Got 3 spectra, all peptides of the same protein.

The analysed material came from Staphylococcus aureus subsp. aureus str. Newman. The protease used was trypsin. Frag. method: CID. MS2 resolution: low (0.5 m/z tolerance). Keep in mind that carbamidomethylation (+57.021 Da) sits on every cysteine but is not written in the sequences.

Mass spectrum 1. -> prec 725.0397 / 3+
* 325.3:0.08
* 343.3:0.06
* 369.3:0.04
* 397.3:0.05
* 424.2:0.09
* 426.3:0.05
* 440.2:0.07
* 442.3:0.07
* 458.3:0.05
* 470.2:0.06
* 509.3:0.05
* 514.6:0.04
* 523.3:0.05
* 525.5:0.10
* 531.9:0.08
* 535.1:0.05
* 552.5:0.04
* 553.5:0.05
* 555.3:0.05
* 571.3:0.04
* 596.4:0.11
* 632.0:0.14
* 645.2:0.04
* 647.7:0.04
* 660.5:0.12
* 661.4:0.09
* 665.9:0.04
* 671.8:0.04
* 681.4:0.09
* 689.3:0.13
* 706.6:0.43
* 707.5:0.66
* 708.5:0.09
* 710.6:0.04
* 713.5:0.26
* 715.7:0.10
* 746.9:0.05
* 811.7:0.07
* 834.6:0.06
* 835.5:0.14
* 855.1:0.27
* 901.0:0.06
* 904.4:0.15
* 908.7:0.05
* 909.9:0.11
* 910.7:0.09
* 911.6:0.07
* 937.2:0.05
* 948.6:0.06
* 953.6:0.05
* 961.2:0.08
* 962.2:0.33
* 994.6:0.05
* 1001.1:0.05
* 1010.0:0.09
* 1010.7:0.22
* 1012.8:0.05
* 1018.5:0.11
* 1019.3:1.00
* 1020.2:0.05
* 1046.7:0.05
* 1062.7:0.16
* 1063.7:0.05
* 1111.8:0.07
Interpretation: K(+8)NDVSETETVNIDNK(+8)DTVK(+8)
ID confidence: 0.99
Identified fragments: {"y9 2+": 531.9, "b5": 552.5, "y11 2+": 632.0, "b6": 681.4, "y14 2+": 811.7, "y7": 835.5, "y15 2+": 855.1, "y16 2+": 904.4, "b16 2+": 909.9, "y8": 948.6, "y17 2+": 962.2, "b18 2+ or y18-H2O 2+": 1010.0, "y18 2+": 1019.3, "y9": 1062.7, "y9 iso1": 1063.7, "b10": 1111.8}

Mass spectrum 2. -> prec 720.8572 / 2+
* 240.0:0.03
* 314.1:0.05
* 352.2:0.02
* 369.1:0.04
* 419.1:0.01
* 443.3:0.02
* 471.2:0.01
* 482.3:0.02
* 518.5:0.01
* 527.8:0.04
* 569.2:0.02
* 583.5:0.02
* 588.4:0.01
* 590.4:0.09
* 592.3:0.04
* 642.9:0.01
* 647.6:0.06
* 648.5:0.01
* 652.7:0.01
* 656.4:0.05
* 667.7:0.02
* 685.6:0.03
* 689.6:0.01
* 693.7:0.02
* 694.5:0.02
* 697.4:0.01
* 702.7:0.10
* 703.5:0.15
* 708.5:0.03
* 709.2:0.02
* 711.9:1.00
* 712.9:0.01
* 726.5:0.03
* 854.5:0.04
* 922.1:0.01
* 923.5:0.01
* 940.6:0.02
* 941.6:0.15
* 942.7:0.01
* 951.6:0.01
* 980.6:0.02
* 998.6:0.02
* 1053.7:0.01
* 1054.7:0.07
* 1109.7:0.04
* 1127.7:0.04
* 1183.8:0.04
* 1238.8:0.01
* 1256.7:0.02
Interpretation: EQELSQK(+8)FEER(+10)
ID confidence: 0.99
Identified fragments: {"y2": 314.1, "b3-H2O": 369.1, "y3": 443.3, "b5-H2O": 569.2, "y4": 590.4, "y10-H2O 2+": 647.6, "y10 2+": 656.4, "y5-H2O": 708.5, "parent-H2O 2+": 711.9, "y5": 726.5, "y6": 854.5, "y7": 941.6, "y7 iso1": 942.7, "b8-H2O": 980.6, "b8": 998.6, "y8": 1054.7, "b9-H2O": 1109.7, "b9": 1127.7, "y9": 1183.8, "b10": 1256.7}

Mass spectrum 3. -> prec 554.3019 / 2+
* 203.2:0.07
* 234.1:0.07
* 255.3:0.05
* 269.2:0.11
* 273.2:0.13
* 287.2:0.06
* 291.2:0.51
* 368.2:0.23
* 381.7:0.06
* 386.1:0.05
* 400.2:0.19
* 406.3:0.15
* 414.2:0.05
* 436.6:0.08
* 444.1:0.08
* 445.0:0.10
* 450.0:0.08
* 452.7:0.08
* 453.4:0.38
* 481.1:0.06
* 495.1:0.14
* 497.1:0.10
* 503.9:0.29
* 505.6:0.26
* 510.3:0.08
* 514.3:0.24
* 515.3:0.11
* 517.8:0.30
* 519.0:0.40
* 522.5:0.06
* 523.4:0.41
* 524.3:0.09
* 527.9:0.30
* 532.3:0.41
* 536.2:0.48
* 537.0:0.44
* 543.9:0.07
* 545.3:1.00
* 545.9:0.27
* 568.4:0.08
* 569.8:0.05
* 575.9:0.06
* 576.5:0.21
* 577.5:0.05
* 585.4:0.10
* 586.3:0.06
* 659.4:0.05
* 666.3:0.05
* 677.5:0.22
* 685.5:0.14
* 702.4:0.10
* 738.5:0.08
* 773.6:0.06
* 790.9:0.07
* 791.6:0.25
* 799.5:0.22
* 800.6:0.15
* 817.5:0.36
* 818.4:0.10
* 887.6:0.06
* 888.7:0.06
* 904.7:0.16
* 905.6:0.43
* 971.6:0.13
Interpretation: TTNNTAVDK(+8)K(+8)
ID confidence: 0.99
Identified fragments: {"b2": 203.2, "y2": 291.2, "y3": 406.3, "b4-NH3": 414.2, "y8 2+": 453.4, "y9 2+": 503.9, "b5-H2O": 514.3, "b5": 532.3, "parent-H2O 2+": 545.3, "y5": 576.5, "y5 iso1": 577.5, "b6-H2O": 585.4, "y6-H2O": 659.4, "y6": 677.5, "b7-NH3": 685.5, "b7": 702.4, "y7-H2O": 773.6, "y7": 791.6, "b8-H2O": 799.5, "b8": 817.5, "b8 iso1": 818.4, "y8-H2O": 887.6, "y8": 905.6}

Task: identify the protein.
Uncharacterized protein (NWMN_1631, A0A0H3KH29).

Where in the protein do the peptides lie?
EQELSQKFEER (61-71), KNDVSETETVNIDNKDTVK (367-385), TTNNTAVDKK (404-413).

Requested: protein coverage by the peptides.
40 of its 505 residues (8%).